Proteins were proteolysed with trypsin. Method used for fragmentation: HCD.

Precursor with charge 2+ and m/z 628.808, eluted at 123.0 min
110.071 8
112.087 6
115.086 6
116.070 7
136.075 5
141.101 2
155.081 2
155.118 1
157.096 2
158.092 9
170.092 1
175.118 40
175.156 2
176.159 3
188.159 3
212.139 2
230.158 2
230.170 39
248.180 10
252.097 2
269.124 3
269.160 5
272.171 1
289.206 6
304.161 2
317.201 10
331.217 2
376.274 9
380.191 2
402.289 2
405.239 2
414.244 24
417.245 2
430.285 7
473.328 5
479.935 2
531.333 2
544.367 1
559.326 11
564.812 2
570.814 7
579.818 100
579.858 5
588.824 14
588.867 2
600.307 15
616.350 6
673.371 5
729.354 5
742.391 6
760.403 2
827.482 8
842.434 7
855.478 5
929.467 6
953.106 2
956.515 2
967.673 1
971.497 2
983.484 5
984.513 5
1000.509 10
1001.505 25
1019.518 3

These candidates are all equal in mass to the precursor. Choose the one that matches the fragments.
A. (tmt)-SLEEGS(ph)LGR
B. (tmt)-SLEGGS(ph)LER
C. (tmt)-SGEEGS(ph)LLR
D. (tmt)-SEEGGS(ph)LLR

Choice B, (tmt)-SLEGGS(ph)LER.

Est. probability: 99%
Assignments: 579.818 -> precursor-H3PO4^2; 175.118 -> y1; 230.170 -> intact tag; 600.307 -> y6-H3PO4; 559.326 -> b3; 317.201 -> b1; 158.092 -> y1-NH3; 842.434 -> y8-H3PO4; 430.285 -> b2; 112.087 -> R-NH3 immonium; 616.350 -> b4; 742.391 -> b6-H3PO4; 289.206 -> a1; 855.478 -> b7-H3PO4; 729.354 -> y7-H3PO4; 984.513 -> b8-H3PO4; 673.371 -> b5; 417.245 -> y3; 402.289 -> a2; 531.333 -> a3; 304.161 -> y2